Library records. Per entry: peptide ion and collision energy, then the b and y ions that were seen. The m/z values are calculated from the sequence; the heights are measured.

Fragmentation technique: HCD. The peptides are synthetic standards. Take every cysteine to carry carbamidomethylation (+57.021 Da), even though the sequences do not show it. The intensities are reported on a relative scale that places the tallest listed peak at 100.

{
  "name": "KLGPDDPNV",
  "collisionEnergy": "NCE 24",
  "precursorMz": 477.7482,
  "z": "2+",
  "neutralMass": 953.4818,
  "mz_array": [626.314,837.410,118.086,329.182,723.367,419.209,242.186,362.187,511.287,713.310,232.129,299.208,656.289,444.209,826.394],
  "intensity_array": [100,93,34,25,16,15,13,12,11,11,8,8,6,3,2],
  "ann": ["b6","b8","y1","y3","b7","b8²⁺","b2","b7²⁺","b5","y7","y2","b3","y6","y4","y8"]
}

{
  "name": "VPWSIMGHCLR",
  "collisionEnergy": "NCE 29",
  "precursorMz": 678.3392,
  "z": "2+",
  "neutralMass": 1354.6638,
  "mz_array": [628.805,973.471,773.355,642.314,1159.550,886.439,197.128,580.279,175.119,585.293,470.240,383.208,448.234,487.239,1256.603,288.203,387.181,583.324,714.364],
  "intensity_array": [100,54,43,35,34,18,17,13,10,10,9,7,6,6,3,2,2,2,2],
  "ann": ["y10²⁺","y8","y6","y5","y9","y7","b2","y9²⁺","y1","y4","b4","b3","y3","y8²⁺","y10","y2","y6²⁺","b5","b6"]
}

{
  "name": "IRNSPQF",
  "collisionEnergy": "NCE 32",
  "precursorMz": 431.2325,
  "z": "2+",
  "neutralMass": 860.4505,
  "mz_array": [471.267,166.086,696.379,236.137,284.664,384.235,270.192,568.320,391.198,748.374,294.145],
  "intensity_array": [100,44,34,12,12,8,5,5,3,3,1],
  "ann": ["b4","y1","b6","b4²⁺","b5²⁺","b3","b2","b5","y3","y6","y2"]
}

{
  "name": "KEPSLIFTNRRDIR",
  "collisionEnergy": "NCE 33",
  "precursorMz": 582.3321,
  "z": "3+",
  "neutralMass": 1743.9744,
  "mz_array": [744.426,288.203,175.119,808.947,695.899,258.145,729.397,403.230,280.169,539.299,595.841,652.383,358.220,559.331],
  "intensity_array": [100,51,25,14,11,10,8,5,4,4,4,4,3,1],
  "ann": ["y12²⁺","y2","y1","y13²⁺","y11²⁺","b2","b12²⁺","y3","y4²⁺","y8²⁺","y9²⁺","y10²⁺","y5²⁺","y4"]
}

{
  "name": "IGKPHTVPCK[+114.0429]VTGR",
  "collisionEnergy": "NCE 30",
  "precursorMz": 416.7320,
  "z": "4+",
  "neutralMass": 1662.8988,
  "mz_array": [333.188,432.257,466.243,232.140,733.436,175.119,674.394,683.356,931.478,498.605,517.612,317.687,367.221,834.425,495.763,455.907,533.319,634.367,171.113,337.701,417.716,515.777,216.632,616.832,634.830,1131.594,267.163,299.208,415.748],
  "intensity_array": [100,62,48,17,15,11,11,10,10,9,9,8,8,7,6,5,4,4,3,3,3,3,2,2,2,2,1,1,1],
  "ann": ["y3","y4","y7²⁺","y2","b7","y1","y5","y11²⁺","y7","y12³⁺","y13³⁺","b6²⁺","b7²⁺","y6","b9²⁺","y11³⁺","b5","b6","b2","y5²⁺","y6²⁺","y8²⁺","y4²⁺","b10²⁺","y10²⁺","y9","b5²⁺","b3","b8²⁺"]
}